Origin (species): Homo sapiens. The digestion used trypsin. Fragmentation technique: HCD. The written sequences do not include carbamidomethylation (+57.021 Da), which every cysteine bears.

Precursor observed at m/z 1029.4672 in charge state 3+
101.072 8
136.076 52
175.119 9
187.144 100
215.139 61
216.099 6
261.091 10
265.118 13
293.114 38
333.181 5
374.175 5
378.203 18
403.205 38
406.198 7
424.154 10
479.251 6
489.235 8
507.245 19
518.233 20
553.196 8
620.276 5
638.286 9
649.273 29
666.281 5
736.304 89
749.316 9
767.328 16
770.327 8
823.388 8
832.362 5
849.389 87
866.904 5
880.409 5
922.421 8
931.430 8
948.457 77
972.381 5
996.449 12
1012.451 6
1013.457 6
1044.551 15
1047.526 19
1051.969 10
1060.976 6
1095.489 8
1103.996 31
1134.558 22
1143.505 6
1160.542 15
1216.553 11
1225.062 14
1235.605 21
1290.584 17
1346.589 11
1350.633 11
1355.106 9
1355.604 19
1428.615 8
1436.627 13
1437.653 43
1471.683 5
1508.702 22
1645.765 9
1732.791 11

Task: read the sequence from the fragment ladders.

A precursor at m/z 1029.4672 with charge 3+ means a neutral mass of 3085.380 Da.

In the y series, reading runs from the C-terminus and begins at water plus a proton (19.018):
y1 175.119: +156.101 = R
y3 403.205: +228.086 = a mass that would fit M + P, or N + N
y4 518.233: +115.028 = D
y5 649.273: +131.040 = M
y6 736.304: +87.031 = S
y7 849.389: +113.085 = L/I
y8 948.457: +99.068 = V
y9 1047.526: +99.069 = V
y10 1134.558: +87.032 = S
y11 1235.605: +101.047 = T
y12 1350.633: +115.028 = D
y13 1437.653: +87.020 = S
y14 1508.702: +71.049 = A
y15 1645.765: +137.063 = H
y16 1732.791: +87.026 = S
MH+ minus the last y ion: 1353.60 = a gap (residues unknown)

b ladder, read from the N-terminal end, beginning with a proton (1.007):
b2 215.139: +214.132 = a mass that would fit L/I + T
b3 378.203: +163.064 = Y
b4 507.245: +129.042 = E
b5 638.286: +131.041 = M
b6 767.328: +129.042 = E
b7 880.409: +113.081 = L/I

The complement of y 1732.791 lies 474.19 from b 880.409: a gap (residues unknown)

These singly charged ions give only part of the sequence: [gap 214.132]YEMEL[gap 474.19]SHASDTSVVLSMD[gap 228.086]R. Read L as L or I.

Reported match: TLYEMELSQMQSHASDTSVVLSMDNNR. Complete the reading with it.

- TL: calculated 214.132, observed 214.132
- SQMQ: calculated 474.190, observed 474.19
- NN: calculated 228.086, observed 228.086
Its calculated mass is 3085.379 Da, and the precursor gives 3085.380.

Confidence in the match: high, 99%
Peak labels:
101.072 immonium Q
136.076 immonium Y
175.119 y1
187.144 a2
215.139 b2
216.099 internal SQ
261.091 internal EM
265.118 internal YE-28
293.114 internal YE
374.175 internal MEL
378.203 b3
403.205 y3
406.198 internal LYE
424.154 internal YEM
479.251 a4
489.235 b4-18
507.245 b4
518.233 y4
553.196 internal YEME
620.276 b5-18
638.286 b5
649.273 y5
736.304 y6
749.316 b6-18
767.328 b6
823.388 y15(2+)
832.362 y7-17
849.389 y7
866.904 y16(2+)
880.409 b7
922.421 y17-17(2+)
931.430 y8-17
948.457 y8
996.449 y18(2+)
1047.526 y9
1051.969 y19-17(2+)
1060.976 b19-18(2+)
1103.996 y20(2+)
1134.558 y10
1160.542 y21(2+)
1216.553 y22-17(2+)
1225.062 y22(2+)
1235.605 y11
1290.584 y23(2+)
1346.589 y24-17(2+)
1350.633 y12
1355.106 y24(2+)
1355.604 y24(2+) iso1
1436.627 y25(2+)
1437.653 y13
1508.702 y14
1645.765 y15
1732.791 y16